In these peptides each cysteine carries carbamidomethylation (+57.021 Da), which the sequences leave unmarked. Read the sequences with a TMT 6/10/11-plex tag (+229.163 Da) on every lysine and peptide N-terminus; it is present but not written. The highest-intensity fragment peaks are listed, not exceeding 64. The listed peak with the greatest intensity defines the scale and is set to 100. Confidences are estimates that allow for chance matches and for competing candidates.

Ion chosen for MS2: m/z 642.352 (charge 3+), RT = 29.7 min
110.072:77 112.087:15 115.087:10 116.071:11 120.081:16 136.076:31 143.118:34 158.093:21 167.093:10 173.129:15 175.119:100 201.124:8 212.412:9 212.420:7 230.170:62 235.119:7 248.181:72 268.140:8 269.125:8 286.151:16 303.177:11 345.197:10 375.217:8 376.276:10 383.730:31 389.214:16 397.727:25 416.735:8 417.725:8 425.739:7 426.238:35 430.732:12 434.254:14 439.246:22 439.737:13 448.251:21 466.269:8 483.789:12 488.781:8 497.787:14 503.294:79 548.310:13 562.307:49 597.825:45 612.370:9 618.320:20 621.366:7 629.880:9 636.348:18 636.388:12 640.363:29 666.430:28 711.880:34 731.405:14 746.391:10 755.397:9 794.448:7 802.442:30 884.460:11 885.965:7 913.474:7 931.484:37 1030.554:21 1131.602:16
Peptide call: DRGVHTVEAIDSLQR, confident, 99%
Calculated mass: 1924.0329 Da; Share of listed intensity explained: 65%; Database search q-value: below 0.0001; Measured neutral mass: 1924.034 Da; Residues whose order the peaks leave open: R2-H5
Fragment ions:
110.072	imm. H
112.087	imm. R-NH3
158.093	y1-NH3
173.129	int TV-CO
175.119	y1
201.124	int TV
230.170	whole tag
286.151	y2-NH3
303.177	y2
345.197	b1
389.214	b5-NH3++
397.727	b5++
439.246	b6-H2O++
439.737	b6-NH3++
448.251	b6++
488.781	b7-H2O++
497.787	b7++
503.294	y4
562.307	b8++
597.825	b9++
618.320	y5
636.348	prec-H2O+++
640.363	b4-NH3
711.880	b11++
731.405	y6
746.391	b12-H2O++
755.397	b12++
794.448	b5
802.442	y7
913.474	y8-H2O
931.484	y8
1030.554	y9
1131.602	y10

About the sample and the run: Sample source (organism): Synechococcus elongatus PCC 7942 = FACHB-805. Recorded for this sample: strain: PCC 7942. Enzyme: trypsin. The instrument was Q Exactive HF.